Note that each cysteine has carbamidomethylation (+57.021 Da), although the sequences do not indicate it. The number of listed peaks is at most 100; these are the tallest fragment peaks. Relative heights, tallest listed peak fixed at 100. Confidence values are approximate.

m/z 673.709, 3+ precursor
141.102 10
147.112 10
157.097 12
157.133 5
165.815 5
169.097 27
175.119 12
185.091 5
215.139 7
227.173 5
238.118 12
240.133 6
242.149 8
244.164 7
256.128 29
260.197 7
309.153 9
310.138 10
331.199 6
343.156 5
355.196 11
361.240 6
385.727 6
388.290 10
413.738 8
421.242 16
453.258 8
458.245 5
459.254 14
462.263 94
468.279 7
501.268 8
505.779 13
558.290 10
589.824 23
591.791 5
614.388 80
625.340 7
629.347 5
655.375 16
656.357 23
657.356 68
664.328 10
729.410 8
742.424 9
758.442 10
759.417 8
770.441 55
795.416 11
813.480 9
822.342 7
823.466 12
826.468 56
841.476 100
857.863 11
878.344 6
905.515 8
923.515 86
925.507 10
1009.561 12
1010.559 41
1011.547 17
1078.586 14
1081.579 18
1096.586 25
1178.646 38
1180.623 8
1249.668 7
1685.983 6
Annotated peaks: y1 = 147.11, internal VG = 157.10, b2-NH3 = 169.10, internal SP = 185.09, internal PAS-H2O = 238.12, internal APA = 240.13, internal PAS = 256.13, y2 = 260.20, internal PPD = 310.14, internal PEK = 355.20, b8^2 = 385.73, y3 = 388.29, y7^2 = 413.74, b9^2 = 421.24, y8-H2O^2 = 453.26, y8^2 = 462.26, internal PEKL = 468.28, b5 = 501.27, y9^2 = 505.78, b6 = 558.29, y11^2 = 589.82, y5 = 614.39, y12^2 = 625.34, b7 = 657.36, internal PPDPEK = 664.33, y6 = 729.41, b8 = 770.44, a9 = 813.48, b9-H2O = 823.47, y7 = 826.47, b9 = 841.48, y8-H2O = 905.52, y8 = 923.52, b11 = 1009.56, y9 = 1010.56, b12-H2O = 1078.59, y10 = 1081.58, b12 = 1096.59, y11 = 1178.65, y12 = 1249.67
ID: KGDTVGVIAPASPPDPEKLK
ID confidence: 99%
Other candidates: none
Mods: none
Chemical formula: C90H151N23O29
Share of listed intensity explained: 79%
Bond coverage: 14 of 19
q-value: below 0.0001
From protein: L,D-carboxypeptidase (BATR1942_04170, A0ABM5LV58)
Protein positions: 10-29
Measured neutral mass: 2018.105 Da

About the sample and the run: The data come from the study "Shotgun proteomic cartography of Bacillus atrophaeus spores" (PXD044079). The sample analysed here came from Bacillus atrophaeus ATCC 9372. Experimental condition: strain: ATCC 9372; material: spores; extract: SDS-PAGE single band, trypsin digest. Peptides were produced with trypsin as the protease. MS/MS acquired on Q Exactive HF.